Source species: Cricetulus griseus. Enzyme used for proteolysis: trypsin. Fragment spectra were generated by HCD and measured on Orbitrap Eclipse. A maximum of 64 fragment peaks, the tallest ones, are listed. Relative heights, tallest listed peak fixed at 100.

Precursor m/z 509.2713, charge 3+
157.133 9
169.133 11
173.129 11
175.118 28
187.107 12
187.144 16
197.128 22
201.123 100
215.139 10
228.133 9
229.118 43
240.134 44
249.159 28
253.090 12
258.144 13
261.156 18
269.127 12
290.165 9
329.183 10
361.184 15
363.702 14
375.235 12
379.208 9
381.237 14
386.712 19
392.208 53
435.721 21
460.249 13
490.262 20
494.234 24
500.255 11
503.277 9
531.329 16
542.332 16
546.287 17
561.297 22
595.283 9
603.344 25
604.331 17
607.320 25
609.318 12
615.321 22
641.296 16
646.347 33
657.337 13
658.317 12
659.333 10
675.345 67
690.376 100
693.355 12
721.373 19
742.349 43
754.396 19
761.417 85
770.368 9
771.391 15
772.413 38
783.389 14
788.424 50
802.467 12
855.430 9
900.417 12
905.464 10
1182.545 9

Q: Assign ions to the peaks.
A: 261.16 = y2 +NK, 503.28 = y4 +LE, 604.33 = y5 +T, 772.41 = y7 +PA, 386.71 = y7^2+, 460.25 = y8^2+ +F, 229.12 = b2 +ID, 494.23 = b4 +HQ, 607.32 = b5 +L, 754.40 = b6 +F, 329.18 = y6-H2O^2+, 905.46 = b8-NH3, 201.12 = a2, 379.21 = internal-HQL

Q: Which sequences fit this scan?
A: IDHQLFPATLENK
Posterior probability: 99%

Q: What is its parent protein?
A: threonine--tRNA ligase (Tars3, A0A8C2MPQ3), residues 133 to 145.